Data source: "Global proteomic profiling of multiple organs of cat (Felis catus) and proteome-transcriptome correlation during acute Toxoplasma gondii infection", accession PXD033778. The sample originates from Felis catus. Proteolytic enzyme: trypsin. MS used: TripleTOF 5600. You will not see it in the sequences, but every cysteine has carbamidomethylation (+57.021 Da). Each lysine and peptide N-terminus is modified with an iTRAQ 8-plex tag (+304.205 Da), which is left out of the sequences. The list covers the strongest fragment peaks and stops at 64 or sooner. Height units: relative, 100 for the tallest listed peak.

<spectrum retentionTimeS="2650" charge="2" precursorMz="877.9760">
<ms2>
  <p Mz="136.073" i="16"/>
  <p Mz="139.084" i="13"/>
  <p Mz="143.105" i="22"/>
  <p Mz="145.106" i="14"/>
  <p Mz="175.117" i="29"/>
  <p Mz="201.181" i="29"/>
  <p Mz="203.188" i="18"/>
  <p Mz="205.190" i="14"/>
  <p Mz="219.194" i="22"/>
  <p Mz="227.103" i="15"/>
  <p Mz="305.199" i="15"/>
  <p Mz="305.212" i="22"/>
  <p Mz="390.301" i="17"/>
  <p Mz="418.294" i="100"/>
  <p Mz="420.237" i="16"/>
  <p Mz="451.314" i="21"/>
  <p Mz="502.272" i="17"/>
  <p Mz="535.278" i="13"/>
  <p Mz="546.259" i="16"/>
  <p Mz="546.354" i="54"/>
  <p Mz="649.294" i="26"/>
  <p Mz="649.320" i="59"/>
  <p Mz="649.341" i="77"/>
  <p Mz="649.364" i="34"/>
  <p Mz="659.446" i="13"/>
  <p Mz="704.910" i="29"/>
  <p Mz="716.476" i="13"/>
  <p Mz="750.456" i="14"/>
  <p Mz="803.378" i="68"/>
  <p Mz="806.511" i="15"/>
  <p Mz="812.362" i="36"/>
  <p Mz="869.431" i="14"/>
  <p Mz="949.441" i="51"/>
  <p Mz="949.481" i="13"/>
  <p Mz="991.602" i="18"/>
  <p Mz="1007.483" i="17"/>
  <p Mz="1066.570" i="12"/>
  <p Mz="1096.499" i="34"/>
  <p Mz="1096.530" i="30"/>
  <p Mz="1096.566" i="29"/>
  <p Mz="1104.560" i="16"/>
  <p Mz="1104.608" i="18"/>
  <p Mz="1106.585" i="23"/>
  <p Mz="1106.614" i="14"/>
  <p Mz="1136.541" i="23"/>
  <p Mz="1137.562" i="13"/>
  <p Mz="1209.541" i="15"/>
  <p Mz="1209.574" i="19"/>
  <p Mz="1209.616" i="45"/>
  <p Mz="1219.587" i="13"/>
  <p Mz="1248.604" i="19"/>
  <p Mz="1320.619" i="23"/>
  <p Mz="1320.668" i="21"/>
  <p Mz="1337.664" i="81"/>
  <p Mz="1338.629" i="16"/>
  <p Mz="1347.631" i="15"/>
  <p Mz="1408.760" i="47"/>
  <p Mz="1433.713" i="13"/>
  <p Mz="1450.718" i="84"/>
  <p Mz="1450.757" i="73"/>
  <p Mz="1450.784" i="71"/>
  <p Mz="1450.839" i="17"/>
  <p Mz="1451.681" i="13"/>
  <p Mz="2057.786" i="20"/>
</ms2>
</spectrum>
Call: LQLFGQDFGQAAR
Conf.: near certain
Modified residues: only the fixed ones; Chemical formula: C72[13C]7H123N22[15N]O22; Monoisotopic mass: 1753.9418 Da; Explained intensity: 34%; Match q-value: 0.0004; Protein match: Rho GTPase activating protein 45 (ARHGAP45, A0ABI8AA57); Protein positions: 770-782; Species: Felis catus; Observed mass: 1753.937 Da; Order not shown by the fragments: G5-Q6, G9-A12
Fragment annotation: b1 (418.29) | y12 (1337.66) | y6 (649.34) | b2 (546.35) | y9 (949.44) | y11 (1209.62) | y10 (1096.53) | y1 (175.12) | y12-NH3 (1320.62) | intact tag (305.21) | b6 (991.60) | a1 (390.30) | y5 (502.27) | b4 (806.51) | b7 (1106.61) | b3 (659.45)